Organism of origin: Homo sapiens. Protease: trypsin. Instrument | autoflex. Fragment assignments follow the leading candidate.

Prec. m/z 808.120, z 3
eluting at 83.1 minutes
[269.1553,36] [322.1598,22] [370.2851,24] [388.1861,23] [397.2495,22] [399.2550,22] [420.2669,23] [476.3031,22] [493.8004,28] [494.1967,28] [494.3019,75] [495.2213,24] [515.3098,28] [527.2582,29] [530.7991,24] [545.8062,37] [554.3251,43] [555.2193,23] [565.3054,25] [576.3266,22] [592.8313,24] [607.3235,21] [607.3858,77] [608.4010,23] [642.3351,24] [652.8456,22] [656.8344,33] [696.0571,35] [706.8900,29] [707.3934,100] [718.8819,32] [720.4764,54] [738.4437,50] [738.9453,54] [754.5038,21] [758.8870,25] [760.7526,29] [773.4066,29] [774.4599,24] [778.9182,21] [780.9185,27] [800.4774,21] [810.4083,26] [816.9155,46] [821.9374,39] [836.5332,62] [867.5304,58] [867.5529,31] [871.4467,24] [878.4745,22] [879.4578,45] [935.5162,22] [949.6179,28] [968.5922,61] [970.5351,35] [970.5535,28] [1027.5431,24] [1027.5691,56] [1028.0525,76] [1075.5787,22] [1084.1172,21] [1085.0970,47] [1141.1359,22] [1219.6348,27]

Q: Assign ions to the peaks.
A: y5 at 607.3858, y4 at 494.3019, y8 at 968.5922, y18^2 at 1027.5691, y6 at 720.4764, b6 at 554.3251, y14^2 at 821.9374, y17^2 at 970.5351, b14-H2O^2 at 718.8819, y7 at 867.5529, b10-H2O^2 at 493.8004, y10^2 at 592.8313, y19-NH3^2 at 1075.5787, y15^2 at 878.4745, y3 at 397.2495, y19^2 at 1084.1172

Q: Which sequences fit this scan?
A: AALLNAILHSAYSETFLLPHLK (0.99)

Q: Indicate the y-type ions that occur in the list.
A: y3, y4, y5, y6, y7, y8, y10, y14, y15, y17, y18 and y19.

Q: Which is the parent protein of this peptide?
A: Nucleolar protein 11 (NOL11, Q9H8H0), residues 585 to 606.

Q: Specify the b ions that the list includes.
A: b6.